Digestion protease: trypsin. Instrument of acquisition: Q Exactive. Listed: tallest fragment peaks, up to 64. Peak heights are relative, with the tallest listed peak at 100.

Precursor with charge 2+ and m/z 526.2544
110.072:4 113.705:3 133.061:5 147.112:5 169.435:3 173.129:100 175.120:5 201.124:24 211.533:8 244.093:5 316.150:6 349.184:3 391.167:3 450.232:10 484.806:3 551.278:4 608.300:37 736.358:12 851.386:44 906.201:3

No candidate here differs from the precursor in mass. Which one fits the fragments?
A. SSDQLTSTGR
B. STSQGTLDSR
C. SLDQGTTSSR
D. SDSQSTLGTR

The answer is C. The b and y ion matches total 1 for A, 1 for B, 9 for C and 1 for D.

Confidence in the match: very strong, 99%
Peak annotations: 175.120 [y1]; 349.184 [y3]; 450.232 [y4]; 551.278 [y5]; 608.300 [y6]; 736.358 [y7]; 851.386 [y8]; 201.124 [b2]; 316.150 [b3]; 173.129 [a2]; 244.093 [int(DQ)]